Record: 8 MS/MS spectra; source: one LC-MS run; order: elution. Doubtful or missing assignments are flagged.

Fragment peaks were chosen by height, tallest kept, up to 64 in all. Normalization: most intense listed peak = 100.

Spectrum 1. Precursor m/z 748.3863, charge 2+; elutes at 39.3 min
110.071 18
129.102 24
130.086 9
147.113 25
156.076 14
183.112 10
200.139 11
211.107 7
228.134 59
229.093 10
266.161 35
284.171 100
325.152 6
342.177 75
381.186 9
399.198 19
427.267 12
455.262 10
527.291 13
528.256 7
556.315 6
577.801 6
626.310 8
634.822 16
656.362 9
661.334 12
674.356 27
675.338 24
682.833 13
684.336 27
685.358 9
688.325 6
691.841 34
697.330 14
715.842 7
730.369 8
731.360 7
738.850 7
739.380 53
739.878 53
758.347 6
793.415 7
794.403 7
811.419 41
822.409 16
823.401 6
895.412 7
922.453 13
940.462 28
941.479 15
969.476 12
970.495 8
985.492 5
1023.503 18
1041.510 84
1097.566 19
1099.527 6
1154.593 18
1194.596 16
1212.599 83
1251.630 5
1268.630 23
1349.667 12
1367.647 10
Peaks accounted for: y1 +K 147.11 | y2 +H 284.17 | y3 +D 399.20 | y4 +K 527.29 | y5 +F 674.36 | y6 +H 811.42 | y7 +E 940.46 | y8 +T 1041.51 | y9 +L 1154.59 | y9^2 577.80 | y10 +N 1268.63 | y10^2 634.82 | y11^2 +N 691.84 | b2 +IN 228.13 | b3 +N 342.18 | b4 +L 455.26 | b7 +TEH 822.41 | b8 +F 969.48 | b9 +K 1097.57 | b10 +D 1212.60 | b11 +H 1349.67 | b11^2 675.34 | y1-H2O 129.10 | y1-NH3 130.09 | y2-H2O 266.16 | y3-H2O 381.19 | y6-H2O 793.42 | y7-H2O 922.45 | y8-H2O 1023.50 | y10-NH3^2 626.31 | y11-H2O^2 682.83 | b2-NH3 211.11 | b3-NH3 325.15 | b10-H2O 1194.60 | a2 200.14 | a4 427.27 | a8 941.48 | precursor-H2O^2 739.38 | precursor-NH3^2 739.88 | internal NN 229.09 | internal HFKD 528.26 | imm. H 110.07
Likeliest peptide: INNLTEHFKDHK, probability 99%
Precursor error: +0.1 ppm | Matched intensity: 85% | Measured neutral mass: 1494.758 Da

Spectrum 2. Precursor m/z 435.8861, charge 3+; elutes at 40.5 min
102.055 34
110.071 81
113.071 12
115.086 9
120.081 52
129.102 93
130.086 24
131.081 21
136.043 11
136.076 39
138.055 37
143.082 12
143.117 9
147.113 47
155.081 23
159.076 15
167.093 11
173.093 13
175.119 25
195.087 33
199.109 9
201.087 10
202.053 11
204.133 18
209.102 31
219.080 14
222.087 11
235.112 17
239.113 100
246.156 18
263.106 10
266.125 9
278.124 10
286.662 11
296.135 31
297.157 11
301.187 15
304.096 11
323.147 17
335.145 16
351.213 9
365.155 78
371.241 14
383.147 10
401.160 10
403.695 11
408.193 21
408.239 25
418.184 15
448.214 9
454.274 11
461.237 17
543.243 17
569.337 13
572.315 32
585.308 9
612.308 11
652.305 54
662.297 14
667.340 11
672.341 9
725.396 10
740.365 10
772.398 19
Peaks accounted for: y1 +R 175.12 | y6 585.31 | y7 +S 672.34 | b4-H2O^2 235.11 | imm. F 120.08
Likeliest peptide: KTC[+57.0215]PFSGANAPR, probability 65%; alternatively KDSGGGGSAKGAEGK, probability 5%; alternatively none of these, probability 30%
Measured neutral mass: 1304.636 Da

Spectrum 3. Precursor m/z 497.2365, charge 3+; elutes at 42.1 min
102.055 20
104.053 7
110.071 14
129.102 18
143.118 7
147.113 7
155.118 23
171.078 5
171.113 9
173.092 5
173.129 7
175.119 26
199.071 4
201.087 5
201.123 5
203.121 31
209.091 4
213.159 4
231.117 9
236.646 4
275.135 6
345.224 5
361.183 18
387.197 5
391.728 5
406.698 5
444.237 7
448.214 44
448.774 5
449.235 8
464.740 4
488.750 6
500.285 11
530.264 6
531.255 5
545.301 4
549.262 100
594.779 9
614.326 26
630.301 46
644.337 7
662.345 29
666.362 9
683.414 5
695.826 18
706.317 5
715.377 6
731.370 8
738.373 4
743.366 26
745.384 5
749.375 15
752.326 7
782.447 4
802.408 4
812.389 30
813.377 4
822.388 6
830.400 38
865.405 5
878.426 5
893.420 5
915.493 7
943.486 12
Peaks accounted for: y1 +R 175.12 | y4 +QIE 545.30 | y7^2 +DRA 444.24 | y9^2 +GD 530.26 | y10^2 +E 594.78 | y11^2 +A 630.30 | y12^2 +M 695.83 | b2 +VM 231.12 | a2 203.12 | imm. E 102.06 | imm. M 104.05
Likeliest peptide: VMAEGDDRAQIER, probability 90%
Precursor error: -7.7 ppm | Matched intensity: 23% | Measured neutral mass: 1488.688 Da
Another precursor seems to contribute: TREINESLTSGER, 3+, precursor 497.92. Ions: y3 361.18 | b3 387.20 | y4 448.21 | b4 500.29 | y5 549.26 | b5 614.33 | y6 662.35 | b6 743.37 | y7 749.38 | b7 830.40 | b8 943.49

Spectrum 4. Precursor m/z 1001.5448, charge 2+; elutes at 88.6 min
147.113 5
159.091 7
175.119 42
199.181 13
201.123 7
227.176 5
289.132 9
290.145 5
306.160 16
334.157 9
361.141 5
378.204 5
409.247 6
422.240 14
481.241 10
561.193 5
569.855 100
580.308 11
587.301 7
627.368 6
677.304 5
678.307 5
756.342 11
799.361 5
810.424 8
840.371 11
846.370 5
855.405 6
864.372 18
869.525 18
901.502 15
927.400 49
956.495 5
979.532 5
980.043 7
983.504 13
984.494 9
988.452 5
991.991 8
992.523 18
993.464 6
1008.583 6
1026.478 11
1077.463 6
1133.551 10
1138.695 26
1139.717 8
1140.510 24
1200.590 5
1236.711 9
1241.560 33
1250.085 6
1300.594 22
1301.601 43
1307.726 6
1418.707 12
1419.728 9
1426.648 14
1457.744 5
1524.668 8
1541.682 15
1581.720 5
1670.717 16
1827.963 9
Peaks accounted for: y1 +R 175.12 | y8 869.53 | y10 +IR 1138.70 | y10^2 569.86 | y11^2 +D 627.37 | y16^2 901.50 | b6 678.31 | b8 +AD 864.37 | b10 +IR 1133.55 | b13 +PQV 1457.74 | b17 1827.96 | y9-NH3 1008.58 | y11-NH3 1236.71 | y12-NH3 1307.73 | b8-H2O 846.37 | precursor-H2O^2 992.52
Likeliest peptide: AETFQTADIRPQVSGLIR, probability 90%
Precursor error: +5.3 ppm | Matched intensity: 36% | Measured neutral mass: 2001.075 Da
Another precursor seems to contribute: WFEDGQTNVSYNC[+57.0215]IDR, 2+, precursor 1002.43. Ions: y2 290.15 | b2 334.16 | y5 677.30 | y6 840.37 | y7 927.40 | b9 1077.46 | y9 1140.51 | y10 1241.56 | y14 1670.72

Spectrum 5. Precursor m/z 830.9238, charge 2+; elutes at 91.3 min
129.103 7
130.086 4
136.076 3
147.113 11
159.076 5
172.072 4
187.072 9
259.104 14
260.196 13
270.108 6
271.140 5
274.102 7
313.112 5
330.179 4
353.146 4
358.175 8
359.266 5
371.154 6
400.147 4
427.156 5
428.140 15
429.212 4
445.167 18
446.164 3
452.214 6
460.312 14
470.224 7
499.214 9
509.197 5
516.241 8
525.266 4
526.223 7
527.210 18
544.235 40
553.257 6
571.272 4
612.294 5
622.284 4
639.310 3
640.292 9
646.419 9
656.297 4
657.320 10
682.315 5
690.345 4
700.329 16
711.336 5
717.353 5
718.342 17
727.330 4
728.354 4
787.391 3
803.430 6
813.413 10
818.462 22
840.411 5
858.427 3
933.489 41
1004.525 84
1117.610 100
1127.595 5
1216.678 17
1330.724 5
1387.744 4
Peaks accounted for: y1 +K 147.11 | y2 +I 260.20 | y3 +V 359.27 | y4 +T 460.31 | y6 +SV 646.42 | y8 +GD 818.46 | y9 +D 933.49 | y10 +A 1004.53 | y11 +L 1117.61 | y12 +V 1216.68 | y13 +N 1330.72 | y14 +G 1387.74 | b2 +DA 187.07 | b3 +S 274.10 | b5 +GN 445.17 | b6 +V 544.24 | b7 +L 657.32 | b8 +A 728.35 | y1-H2O 129.10 | y1-NH3 130.09 | b4-H2O 313.11 | b5-H2O 427.16 | b5-NH3 428.14 | b6-H2O 526.22 | b6-NH3 527.21 | b7-H2O 639.31 | b7-NH3 640.29 | b8-NH3 711.34 | a2 159.08 | a6 516.24 | internal GN 172.07 | internal SGN 259.10 | internal GNV 271.14
Likeliest peptide: DASGNVLADGDSVTVIK, probability 99%
Precursor error: +0.9 ppm | Matched intensity: 75% | Measured neutral mass: 1659.833 Da

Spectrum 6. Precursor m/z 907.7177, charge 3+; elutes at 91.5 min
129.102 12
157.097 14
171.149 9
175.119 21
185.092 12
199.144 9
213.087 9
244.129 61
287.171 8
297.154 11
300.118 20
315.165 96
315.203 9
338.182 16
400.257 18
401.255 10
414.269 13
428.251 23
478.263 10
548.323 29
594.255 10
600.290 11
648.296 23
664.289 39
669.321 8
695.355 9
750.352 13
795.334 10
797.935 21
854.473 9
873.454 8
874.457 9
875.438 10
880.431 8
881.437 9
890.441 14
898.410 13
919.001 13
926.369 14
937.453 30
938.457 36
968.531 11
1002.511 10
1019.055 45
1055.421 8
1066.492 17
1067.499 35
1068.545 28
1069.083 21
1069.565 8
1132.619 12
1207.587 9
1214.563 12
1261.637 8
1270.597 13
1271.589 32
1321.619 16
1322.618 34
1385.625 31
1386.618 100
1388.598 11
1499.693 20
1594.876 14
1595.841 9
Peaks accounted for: y1 +R 175.12 | y6 664.29 | y7 +M 795.33 | y8 +M 926.37 | y9 +E 1055.42 | b2 +SP 185.09 | b3 +D 300.12 | y6-CH4SO 600.29 | a2 157.10
Likeliest peptide: SPDPAQSEAKPEADGWEMMPGM[+15.9949]MGR, probability 50%; alternatively SPDPAQSEAKPEADGWEMMPGMM[+15.9949]GR, probability 30%; alternatively SPDPAQSEAKPEADGWEMM[+15.9949]PGMMGR, probability 10%
Measured neutral mass: 2720.131 Da

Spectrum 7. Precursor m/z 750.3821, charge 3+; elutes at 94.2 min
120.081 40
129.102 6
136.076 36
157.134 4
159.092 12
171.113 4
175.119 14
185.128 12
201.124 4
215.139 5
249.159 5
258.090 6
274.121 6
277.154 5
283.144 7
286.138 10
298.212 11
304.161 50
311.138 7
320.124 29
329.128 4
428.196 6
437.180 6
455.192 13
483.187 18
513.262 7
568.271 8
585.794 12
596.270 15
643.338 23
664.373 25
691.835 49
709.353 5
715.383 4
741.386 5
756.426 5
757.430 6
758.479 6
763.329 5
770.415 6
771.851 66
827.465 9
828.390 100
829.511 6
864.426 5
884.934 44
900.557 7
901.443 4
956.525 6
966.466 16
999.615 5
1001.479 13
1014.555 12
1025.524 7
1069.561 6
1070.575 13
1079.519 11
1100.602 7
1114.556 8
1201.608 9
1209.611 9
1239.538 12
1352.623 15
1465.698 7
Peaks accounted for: y8 770.42 | y11 +PSA 1025.52 | y11^2 513.26 | y13 +PS 1209.61 | b7 741.39 | y1-H2O 129.10 | a2 215.14
Likeliest peptide: ELEALANGELPSPSASAEAPAPK, probability 60%; alternatively none of these, probability 40%
Measured neutral mass: 2248.124 Da
Another precursor seems to contribute: AIIMNQALPIEER, 2+, precursor 749.41. Ions: y1 175.12 | b2 185.13 | b3 298.21 | y2 304.16 | y5 643.34 | y6 756.43 | y7 827.47 | y9 1069.56

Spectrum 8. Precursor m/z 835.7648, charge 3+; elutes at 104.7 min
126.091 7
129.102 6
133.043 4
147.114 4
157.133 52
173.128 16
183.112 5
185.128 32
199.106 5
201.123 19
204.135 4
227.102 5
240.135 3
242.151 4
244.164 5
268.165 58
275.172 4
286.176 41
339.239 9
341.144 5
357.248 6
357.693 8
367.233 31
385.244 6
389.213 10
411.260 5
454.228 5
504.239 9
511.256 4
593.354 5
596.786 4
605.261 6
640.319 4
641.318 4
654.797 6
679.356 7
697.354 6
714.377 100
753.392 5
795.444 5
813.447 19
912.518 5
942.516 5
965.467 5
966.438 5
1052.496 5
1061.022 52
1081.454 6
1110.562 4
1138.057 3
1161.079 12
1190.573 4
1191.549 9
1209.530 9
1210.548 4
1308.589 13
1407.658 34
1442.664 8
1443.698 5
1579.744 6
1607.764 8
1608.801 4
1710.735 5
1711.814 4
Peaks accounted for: y1 +K 147.11 | y2 +G 204.14 | y3 +A 275.17 | y4 +N 389.21 | y5 +D 504.24 | y7 +PI 714.38 | y7^2 357.69 | y8 +V 813.45 | y9 +V 912.52 | y14 1442.66 | y15 +H 1579.74 | y20^2 1061.02 | y21^2 +V 1110.56 | y22^2 +T 1161.08 | b2 +AI 185.13 | b3 +T 286.18 | b4 +V 385.24 | y1-H2O 129.10 | y7-NH3 697.35 | y8-H2O 795.44 | y20-NH3^2 1052.50 | b3-H2O 268.17 | b4-H2O 367.23 | a2 157.13 | a4 357.25 | internal TV-CO 173.13 | internal TV-H2O 183.11 | internal PT 199.11 | internal TV 201.12 | internal ITVP 411.26 | internal PTLVMH 679.36
Likeliest peptide: AITVPTLVMHGDDDQVVPIDNAGK, probability 99%
Precursor error: +5.8 ppm | Matched intensity: 72% | Measured neutral mass: 2504.273 Da

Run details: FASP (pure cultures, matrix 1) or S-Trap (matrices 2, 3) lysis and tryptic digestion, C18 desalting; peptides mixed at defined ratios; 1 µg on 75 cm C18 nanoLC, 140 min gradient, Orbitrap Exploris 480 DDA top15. Digestion of the proteins employed trypsin. Data were collected with HCD fragmentation on Orbitrap Exploris 480.